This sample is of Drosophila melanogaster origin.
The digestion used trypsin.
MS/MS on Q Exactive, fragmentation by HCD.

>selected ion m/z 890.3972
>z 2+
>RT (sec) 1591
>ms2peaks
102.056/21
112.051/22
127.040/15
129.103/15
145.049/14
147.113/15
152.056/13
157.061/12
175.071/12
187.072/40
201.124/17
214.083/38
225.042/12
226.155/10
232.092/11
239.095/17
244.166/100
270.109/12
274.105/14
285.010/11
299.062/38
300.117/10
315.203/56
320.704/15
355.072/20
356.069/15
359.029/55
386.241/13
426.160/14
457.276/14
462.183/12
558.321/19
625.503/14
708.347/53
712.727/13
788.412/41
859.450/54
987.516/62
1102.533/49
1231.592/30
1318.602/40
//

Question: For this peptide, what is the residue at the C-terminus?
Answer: K, that is, lysine.

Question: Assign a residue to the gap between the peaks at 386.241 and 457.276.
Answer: The two peaks differ by 71.035; this matches alanine (A), residue mass 71.037.

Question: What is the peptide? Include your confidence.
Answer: SSGETSEN(+0.98)GAATETAAAPK
Assignment confidence: 0.99

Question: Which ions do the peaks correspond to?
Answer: 147.113 -> y1, 244.166 -> y2, 315.203 -> y3, 386.241 -> y4, 457.276 -> y5, 558.321 -> y6, 788.412 -> y8, 859.450 -> y9, 987.516 -> y11, 1102.533 -> y12, 1231.592 -> y13, 1318.602 -> y14, 175.071 -> b2, 232.092 -> b3, 462.183 -> b5, 129.103 -> y1-18, 226.155 -> y2-18, 157.061 -> b2-18, 214.083 -> b3-18, 187.072 -> internal GE, 274.105 -> internal SGE, 102.056 -> imm. E

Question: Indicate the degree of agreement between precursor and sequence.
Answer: Referenced to the computed m/z of 890.3976, the error is -0.4 ppm.

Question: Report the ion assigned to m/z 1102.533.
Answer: The annotation at m/z 1102.533 is y12, which stands for the last 12 residues (NGAATETAAAPK), charge 1+.